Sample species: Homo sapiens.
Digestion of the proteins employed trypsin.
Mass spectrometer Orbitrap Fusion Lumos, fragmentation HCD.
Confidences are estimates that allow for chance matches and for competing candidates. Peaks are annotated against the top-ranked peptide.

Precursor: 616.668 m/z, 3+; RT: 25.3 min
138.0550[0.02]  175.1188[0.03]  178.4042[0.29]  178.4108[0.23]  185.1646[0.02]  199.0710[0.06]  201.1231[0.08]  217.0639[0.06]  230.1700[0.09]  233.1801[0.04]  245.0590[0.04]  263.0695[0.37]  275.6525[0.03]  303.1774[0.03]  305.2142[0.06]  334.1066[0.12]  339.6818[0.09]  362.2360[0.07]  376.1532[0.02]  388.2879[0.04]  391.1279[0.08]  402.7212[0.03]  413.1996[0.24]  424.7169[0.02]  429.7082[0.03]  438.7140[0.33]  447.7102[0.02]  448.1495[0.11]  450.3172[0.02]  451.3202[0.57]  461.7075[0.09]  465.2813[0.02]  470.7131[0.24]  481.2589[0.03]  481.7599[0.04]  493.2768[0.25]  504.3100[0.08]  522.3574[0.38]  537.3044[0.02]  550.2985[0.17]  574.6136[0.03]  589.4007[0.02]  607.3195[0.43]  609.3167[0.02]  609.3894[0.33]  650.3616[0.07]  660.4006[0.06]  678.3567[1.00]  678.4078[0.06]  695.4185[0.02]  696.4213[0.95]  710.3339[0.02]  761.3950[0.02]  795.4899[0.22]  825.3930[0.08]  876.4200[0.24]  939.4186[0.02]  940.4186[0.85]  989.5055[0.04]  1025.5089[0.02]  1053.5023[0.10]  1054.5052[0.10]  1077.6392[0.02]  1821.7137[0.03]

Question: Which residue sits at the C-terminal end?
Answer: The residue is lysine (K).

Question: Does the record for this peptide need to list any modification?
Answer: Yes. Modification(s): a TMTpro tag on the N-terminus, oxidation on M6 and a TMTpro tag on K13.

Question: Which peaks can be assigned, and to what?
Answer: 678.36 [b5+], 696.42 [y4+], 940.42 [b7+], 451.32 [y1+], 607.32 [b4+], 522.36 [y2+], 263.07 [int(M[Oxidation]D)], 609.39 [y3+], 493.28 [b2+], 876.42 [b7-CH4SO+], 795.49 [y5+], 550.30 [b3+], 334.11 [int(AM[Oxidation]D)], 1054.51 [b8+ 13C], 1053.50 [b8+], 825.39 [b6+], 391.13 [int(GAM[Oxidation]D)], 362.24 [b1+], 650.36 [a5+], 678.41 [y4-H2O+], 305.21 [intact tag], 989.51 [b8-CH4SO+], 465.28 [a2+], 761.40 [b6-CH4SO+], 1025.51 [a8+], 376.15 [int(M[Oxidation]DL)]

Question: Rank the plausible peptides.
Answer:
1. [TMTpro]-GMGGAM[Oxidation]DLVSSAK[TMTpro]: secure

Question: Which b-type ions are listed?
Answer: b1, b2, b3, b4, b5, b6, b7 and b8.

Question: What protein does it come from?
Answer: Succinyl-CoA:3-ketoacid coenzyme A transferase 1, mitochondrial (OXCT1, P55809), residues 422 to 434.

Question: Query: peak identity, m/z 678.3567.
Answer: m/z 678.3567 corresponds to b5+, i.e. the first 5 residues (GMGGA), charge 1+.

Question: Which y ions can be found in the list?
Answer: y1, y2, y3, y4 and y5.